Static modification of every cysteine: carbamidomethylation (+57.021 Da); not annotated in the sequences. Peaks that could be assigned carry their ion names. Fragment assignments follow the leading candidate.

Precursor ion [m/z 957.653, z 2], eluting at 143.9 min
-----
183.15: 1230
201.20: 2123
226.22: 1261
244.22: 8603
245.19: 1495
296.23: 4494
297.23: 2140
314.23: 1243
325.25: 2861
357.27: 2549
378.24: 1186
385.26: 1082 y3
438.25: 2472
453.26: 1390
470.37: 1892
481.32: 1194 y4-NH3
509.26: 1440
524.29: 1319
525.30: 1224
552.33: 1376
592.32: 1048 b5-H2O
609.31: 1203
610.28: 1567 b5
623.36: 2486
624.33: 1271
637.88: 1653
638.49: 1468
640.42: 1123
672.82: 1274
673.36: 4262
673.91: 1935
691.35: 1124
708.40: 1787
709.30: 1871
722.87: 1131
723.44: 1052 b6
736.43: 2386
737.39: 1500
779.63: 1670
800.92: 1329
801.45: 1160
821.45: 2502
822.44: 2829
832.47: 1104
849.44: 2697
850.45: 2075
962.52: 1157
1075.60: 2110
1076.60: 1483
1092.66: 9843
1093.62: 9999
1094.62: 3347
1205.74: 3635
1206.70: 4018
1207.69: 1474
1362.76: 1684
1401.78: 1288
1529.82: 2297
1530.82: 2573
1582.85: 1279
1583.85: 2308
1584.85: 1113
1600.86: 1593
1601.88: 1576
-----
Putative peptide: RNILILQLLLLLLPLR [90%]
Modifications: none; Elemental formula: C92H168N24O19; Calculated mass: 1913.2918 Da; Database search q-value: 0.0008; Protein match: DUF4709 domain-containing protein (4921504E06Rik, Q9D5T8); Protein's organism: Mus musculus; Residues whose order the peaks leave open: R1-I5, Q7-L13, P14-R16

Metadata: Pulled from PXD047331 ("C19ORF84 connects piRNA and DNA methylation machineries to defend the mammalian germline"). Sample source (organism): Mus musculus. Proteins were digested with trypsin. Note that the data were acquired on Orbitrap Fusion Lumos with HCD fragmentation. Fragment tolerance: 0.5 m/z.